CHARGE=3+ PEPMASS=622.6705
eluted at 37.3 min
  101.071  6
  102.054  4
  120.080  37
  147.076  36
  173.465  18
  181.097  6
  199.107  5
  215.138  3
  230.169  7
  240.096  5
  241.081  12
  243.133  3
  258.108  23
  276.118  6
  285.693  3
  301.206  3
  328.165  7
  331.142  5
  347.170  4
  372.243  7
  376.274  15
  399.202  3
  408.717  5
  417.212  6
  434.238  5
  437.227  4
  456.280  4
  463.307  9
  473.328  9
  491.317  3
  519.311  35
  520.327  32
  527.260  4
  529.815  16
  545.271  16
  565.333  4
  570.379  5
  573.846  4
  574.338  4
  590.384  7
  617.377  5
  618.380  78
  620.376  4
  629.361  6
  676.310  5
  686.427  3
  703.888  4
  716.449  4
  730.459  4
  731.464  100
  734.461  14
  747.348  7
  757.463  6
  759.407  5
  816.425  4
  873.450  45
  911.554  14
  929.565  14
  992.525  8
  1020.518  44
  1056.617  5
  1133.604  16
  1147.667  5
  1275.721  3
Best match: (tmt)-AAFVLPTFAQMALEQ
P(correct): 99%
Close rivals: none
Modified residues: a TMT 6/10/11-plex tag on the N-terminus
Chemical formula: C84[13C]4H137N18[15N]O23S
Monoisotopic mass: 1864.9960 Da
Precursor error: -3.4 ppm
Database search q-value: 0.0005
Protein match: Spermidine synthase-like protein (CTHT_0062570, G0SE62)
Position in protein: 282-296
Precursor neutral mass: 1864.990 Da
Fragment matches: 101.071 = Imm-Q | 102.054 = Imm-E | 120.080 = Imm-F | 147.076 = y(1) | 181.097 = internal-PT-H2O | 199.107 = internal-PT | 215.138 = internal-LE-CO | 230.169 = intact tag | 243.133 = internal-LE | 258.108 = y(2)-H2O | 276.118 = y(2) | 301.206 = b(1) | 331.142 = internal-AQM | 347.170 = internal-FAQ | 372.243 = b(2) | 417.212 = internal-PTFA | 491.317 = a(3) | 519.311 = b(3) | 545.271 = internal-PTFAQ | 590.384 = a(4) | 618.380 = b(4) | 676.310 = internal-PTFAQM | 731.464 = b(5) | 911.554 = b(7)-H2O | 929.565 = b(7) | 1147.667 = b(9) | 1275.721 = b(10)
Likely co-fragmented peptide: (tmt)-AVETEGGFLLTGSK(tmt), charge 3, m/z 623.02; its peaks: 376.274 = y(1) | 463.307 = y(2) | 520.327 = y(3) | 734.461 = y(5) | 759.407 = b(5) | 816.425 = b(6) | 873.450 = b(7) | 1020.518 = b(8) | 1133.604 = b(9)

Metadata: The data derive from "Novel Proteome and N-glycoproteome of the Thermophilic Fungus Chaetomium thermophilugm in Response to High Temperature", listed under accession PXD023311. Species of origin: Thermochaetoides thermophila. The sample: strain: CGMCC 3.17990; material: mycelium; medium: CCM medium; time: 3 days growth; temperature: 30, 50 and 55 °C mixed in one TMT set; fraction: 2. Proteins were cut into peptides with trypsin. The mass spectrometer used was Q Exactive Plus, with HCD as the fragmentation method.